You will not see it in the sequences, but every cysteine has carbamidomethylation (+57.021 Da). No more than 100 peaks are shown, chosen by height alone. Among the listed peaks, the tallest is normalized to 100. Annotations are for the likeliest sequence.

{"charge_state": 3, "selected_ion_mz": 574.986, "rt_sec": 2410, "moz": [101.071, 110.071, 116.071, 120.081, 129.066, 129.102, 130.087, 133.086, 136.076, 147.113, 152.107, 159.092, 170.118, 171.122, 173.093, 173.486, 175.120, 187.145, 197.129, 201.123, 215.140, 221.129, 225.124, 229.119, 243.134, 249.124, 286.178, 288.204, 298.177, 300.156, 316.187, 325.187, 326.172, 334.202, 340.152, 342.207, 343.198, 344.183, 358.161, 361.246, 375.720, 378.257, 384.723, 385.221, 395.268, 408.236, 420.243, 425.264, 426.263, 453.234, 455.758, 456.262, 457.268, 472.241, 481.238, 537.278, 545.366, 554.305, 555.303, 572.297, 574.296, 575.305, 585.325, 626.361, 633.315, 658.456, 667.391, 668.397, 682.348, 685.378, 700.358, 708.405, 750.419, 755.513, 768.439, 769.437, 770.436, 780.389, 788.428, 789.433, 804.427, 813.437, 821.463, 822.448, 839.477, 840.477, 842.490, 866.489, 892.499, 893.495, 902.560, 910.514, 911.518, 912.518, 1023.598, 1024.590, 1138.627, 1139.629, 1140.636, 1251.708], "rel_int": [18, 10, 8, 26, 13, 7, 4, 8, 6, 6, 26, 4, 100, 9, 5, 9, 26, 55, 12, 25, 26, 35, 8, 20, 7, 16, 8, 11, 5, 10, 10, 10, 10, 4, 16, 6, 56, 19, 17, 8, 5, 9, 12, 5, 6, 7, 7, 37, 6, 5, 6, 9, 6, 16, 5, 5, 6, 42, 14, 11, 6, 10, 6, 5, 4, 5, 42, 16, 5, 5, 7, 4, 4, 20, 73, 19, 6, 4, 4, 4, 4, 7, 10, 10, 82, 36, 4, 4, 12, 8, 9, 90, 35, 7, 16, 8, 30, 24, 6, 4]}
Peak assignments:
m/z 101.071: a2
m/z 110.071: imm. H
m/z 129.066: b2
m/z 173.093: int(AT)
m/z 175.120: y1
m/z 187.145: int(TL-CO)
m/z 197.129: int(TL-H2O)
m/z 201.123: int(ID-CO)
m/z 215.140: int(TL)
m/z 225.124: int(EI-H2O)
m/z 229.119: int(ID)
m/z 243.134: int(EI)
m/z 286.178: int(AK(hib))
m/z 288.204: y2
m/z 300.156: int(DIA)
m/z 316.187: int(K(hib)E-CO)
m/z 325.187: b3-H2O
m/z 326.172: b3-NH3
m/z 334.202: y5++
m/z 340.152: int(EID-H2O)
m/z 342.207: int(IDI)
m/z 343.198: b3
m/z 344.183: int(K(hib)E)
m/z 358.161: int(EID)
m/z 375.720: y6-H2O++
m/z 384.723: y6++
m/z 408.236: y3-NH3
m/z 420.243: y7++
m/z 425.264: y3
m/z 426.263: y3 13C
m/z 455.758: y8++
m/z 457.268: int(K(hib)EI)
m/z 472.241: b4
m/z 537.278: y4-NH3
m/z 554.305: y4
m/z 555.303: y4 13C
m/z 572.297: int(K(hib)EID)
m/z 585.325: b5
m/z 626.361: y11++
m/z 667.391: y5
m/z 668.397: y5 13C
m/z 682.348: b6-H2O
m/z 700.358: b6
m/z 768.439: y6
m/z 769.437: y6 13C
m/z 770.436: y6 13C2
m/z 789.433: y13-NH3++
m/z 813.437: b7
m/z 821.463: y7-H2O
m/z 822.448: y7-NH3
m/z 839.477: y7
m/z 840.477: y7 13C
m/z 892.499: y8-H2O
m/z 893.495: y8-H2O 13C
m/z 910.514: y8
m/z 911.518: y8 13C
m/z 912.518: y8 13C2
m/z 1023.598: y9
m/z 1138.627: y10
m/z 1139.629: y10 13C
m/z 1140.636: y10 13C2
m/z 1251.708: y11
Peptide: GAK(hib)EIDIAATLEHLR
Chance of being right: 0.90
Modified residues: hydroxyisobutyrylation on K3 | Formula: C75H127N21O25 | Monoisotopic mass: 1721.9312 Da | Intensity explained: 73% | Cleavages seen: 13 of 14 | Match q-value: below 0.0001 | Source protein: Receptor-type tyrosine-protein phosphatase N2 (Ptprn2, P80560) | Location: 954-968 | Species: Mus musculus | Residues whose order the peaks leave open: G1-A2

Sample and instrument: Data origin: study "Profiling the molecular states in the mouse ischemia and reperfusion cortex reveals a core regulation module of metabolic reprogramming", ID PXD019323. The origin of the sample is Mus musculus. Digest: trypsin. Acquired on Q Exactive Plus with HCD.